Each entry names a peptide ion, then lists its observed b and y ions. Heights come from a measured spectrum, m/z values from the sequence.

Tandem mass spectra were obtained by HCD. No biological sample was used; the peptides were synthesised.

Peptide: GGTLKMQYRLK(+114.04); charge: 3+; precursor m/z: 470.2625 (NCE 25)
115.050: 15% <b2>
216.098: 5% <b3>
261.156: 3% <y1>
329.182: 2% <b4>
411.235: 2% <y5++>
518.274: 6% <b9++>
540.803: 7% <y7++>
574.816: 8% <b10++>
588.317: 3% <b6>
597.345: 7% <y8++>
647.869: 100% <y9++>
676.379: 17% <y10++>
693.404: 5% <y4>
821.463: 3% <y5>
952.503: 2% <y6>

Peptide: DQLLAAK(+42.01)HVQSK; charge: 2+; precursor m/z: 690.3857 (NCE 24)
147.113: 7% <y1>
234.145: 19% <y2>
244.093: 67% <b2>
357.177: 79% <b3>
362.203: 16% <y3>
455.759: 1% <y8++>
461.272: 12% <y4>
470.261: 24% <b4>
512.301: 18% <y9++>
541.298: 16% <b5>
568.843: 39% <y10++>
598.331: 27% <y5>
612.335: 9% <b6>
617.333: 1% <b11++>
632.872: 21% <y11++>
768.436: 24% <y6>
782.441: 9% <b7>
839.473: 49% <y7>
910.510: 100% <y8>
919.500: 10% <b8>
1018.568: 15% <b9>
1023.595: 50% <y9>
1136.679: 24% <y10>
1146.627: 18% <b10>
1233.659: 7% <b11>

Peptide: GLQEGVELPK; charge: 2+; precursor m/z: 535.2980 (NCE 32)
147.113: 9% <y1>
171.113: 36% <b2>
244.166: 100% <y2>
299.171: 18% <b3>
321.695: 2% <y6++>
357.250: 25% <y3>
428.214: 5% <b4>
450.245: 6% <y8++>
485.235: 1% <b5>
486.292: 28% <y4>
585.361: 7% <y5>
642.382: 56% <y6>
713.346: 1% <b7>
771.425: 48% <y7>
899.483: 21% <y8>

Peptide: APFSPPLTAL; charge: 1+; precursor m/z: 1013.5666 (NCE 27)
403.198: 3% <b4>
500.250: 5% <b5>
514.324: 3% <y5>
611.376: 100% <y6>
698.408: 12% <y7>
710.387: 11% <b7>
811.435: 18% <b8>
845.477: 2% <y8>
882.472: 13% <b9>
942.529: 3% <y9>

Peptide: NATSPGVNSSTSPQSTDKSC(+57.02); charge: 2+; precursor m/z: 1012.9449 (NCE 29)
186.087: 18% <b2>
266.081: 7% <y2>
287.135: 37% <b3>
374.167: 8% <b4>
394.175: 15% <y3>
509.202: 14% <y4>
610.250: 10% <y5>
627.310: 8% <b7>
697.282: 12% <y6>
826.365: 100% <y16++>
869.881: 29% <y17++>
922.393: 40% <y8>
1009.425: 23% <y9>
1103.496: 7% <b12>
1110.473: 7% <y10>
1197.505: 10% <y11>
1284.537: 10% <y12>
1398.580: 23% <y13>
1651.723: 23% <y16>

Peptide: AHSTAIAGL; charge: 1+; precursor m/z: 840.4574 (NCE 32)
209.103: 94% <b2>
296.135: 27% <b3>
397.183: 27% <b4>
468.220: 100% <b5>
581.304: 60% <b6>
652.341: 19% <b7>
709.363: 21% <b8>

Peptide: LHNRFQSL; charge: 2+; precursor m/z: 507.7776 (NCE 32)
110.071: 26% <Imm-H>
132.102: 10% <y1>
219.134: 11% <y2>
251.150: 35% <b2>
398.714: 13% <b6++>
442.230: 10% <b7++>
451.236: 100% <y7++>
650.362: 9% <y5>
668.363: 6% <b5>
764.405: 76% <y6>
901.464: 10% <y7>

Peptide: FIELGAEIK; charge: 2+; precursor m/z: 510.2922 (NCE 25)
147.113: 2% <y1>
260.197: 5% <y2>
261.160: 35% <b2>
389.239: 2% <y3>
390.202: 14% <b3>
436.758: 3% <y8++>
460.277: 2% <y4>
503.286: 2% <b4>
517.298: 22% <y5>
630.382: 23% <y6>
759.425: 100% <y7>
872.509: 7% <y8>

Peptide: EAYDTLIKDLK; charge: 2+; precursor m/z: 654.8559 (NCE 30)
147.113: 30% <y1>
201.087: 31% <b2>
260.197: 100% <y2>
364.150: 4% <b3>
375.224: 16% <y3>
415.771: 9% <y7++>
473.284: 8% <y8++>
479.177: 6% <b4>
503.319: 30% <y4>
554.816: 49% <y9++>
580.225: 5% <b5>
590.335: 22% <y10++>
616.403: 32% <y5>
693.309: 9% <b6>
729.487: 24% <y6>
806.393: 4% <b7>
830.535: 35% <y7>
934.488: 1% <b8>
945.562: 46% <y8>
1049.515: 36% <b9>
1108.625: 31% <y9>
1162.599: 6% <b10>
1179.662: 3% <y10>

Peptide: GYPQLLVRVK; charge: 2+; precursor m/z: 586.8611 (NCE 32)
147.113: 2% <y1>
221.092: 3% <b2>
402.282: 4% <y3>
428.292: 3% <y7++>
476.819: 100% <y8++>
501.351: 7% <y4>
559.287: 1% <b5>
614.435: 14% <y5>
727.519: 23% <y6>
855.577: 9% <y7>
952.630: 17% <y8>

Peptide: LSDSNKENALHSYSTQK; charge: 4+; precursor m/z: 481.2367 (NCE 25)
147.113: 2% <y1>
201.123: 6% <b2>
425.706: 4% <y7++>
507.255: 1% <y13+++>
536.266: 8% <y14+++>
574.608: 41% <y15+++>
574.788: 2% <y10++>
603.618: 100% <y16+++>
626.314: 1% <y5>
639.310: 2% <y11++>
713.346: 3% <y6>
850.405: 2% <y7>

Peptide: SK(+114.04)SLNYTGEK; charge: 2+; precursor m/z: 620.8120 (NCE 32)
147.113: 6% <y1>
276.155: 2% <y2>
330.177: 13% <b2>
333.177: 13% <y3>
417.209: 5% <b3>
434.225: 15% <y4>
530.293: 2% <b4>
577.296: 6% <y9++>
597.288: 12% <y5>
644.336: 2% <b5>
711.331: 18% <y6>
807.400: 2% <b6>
824.415: 19% <y7>
911.447: 100% <y8>
1094.511: 1% <b9>